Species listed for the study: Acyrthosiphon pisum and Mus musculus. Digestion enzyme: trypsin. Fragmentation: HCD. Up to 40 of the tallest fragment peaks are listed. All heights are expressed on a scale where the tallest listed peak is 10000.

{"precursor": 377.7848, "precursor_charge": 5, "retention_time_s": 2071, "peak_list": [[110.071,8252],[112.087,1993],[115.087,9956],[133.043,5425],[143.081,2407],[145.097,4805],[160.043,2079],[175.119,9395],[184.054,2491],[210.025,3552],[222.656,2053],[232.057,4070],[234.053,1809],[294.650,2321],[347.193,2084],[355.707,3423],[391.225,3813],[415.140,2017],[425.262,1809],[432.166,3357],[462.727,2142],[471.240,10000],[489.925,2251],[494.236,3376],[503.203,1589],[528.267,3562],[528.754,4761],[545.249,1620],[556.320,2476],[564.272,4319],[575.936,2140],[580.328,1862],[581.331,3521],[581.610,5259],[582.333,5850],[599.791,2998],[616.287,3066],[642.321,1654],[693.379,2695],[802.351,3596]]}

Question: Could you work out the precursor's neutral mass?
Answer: 1883.888 Da = 5 × (m/z − 1.00728).

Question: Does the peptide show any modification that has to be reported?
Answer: Yes. Modification entry: carbamidomethylation on C3 and carbamidomethylation on C10.

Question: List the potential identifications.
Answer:
1) AAC(+57.02)DRLAADC(+57.02)AHELRR, probability 99%

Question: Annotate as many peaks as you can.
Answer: immonium H at 110.071; immonium R-NH3 at 112.087; a2 at 115.087; immonium C(cam) at 133.043; b2 at 143.081; y1 at 175.119; y3(2+) at 222.656; y5-NH3(2+) at 347.193; y5(2+) at 355.707; y6(2+) at 391.225; internal-C(+57.02)DR at 432.166; y7-NH3(2+) at 462.727; y7(2+) at 471.240; y12(3+) at 489.925; internal-AC(+57.02)DR at 503.203; y13(3+) at 528.267; y8(2+) at 528.754; internal-C(+57.02)DRL at 545.249; y4-NH3 at 556.320; y9(2+) at 564.272; y14(3+) at 581.610; y10(2+) at 599.791; y5-NH3 at 693.379

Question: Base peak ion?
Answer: It is y7(2+) at m/z 471.240: the last 7 residues (CAHELRR), charge 2+.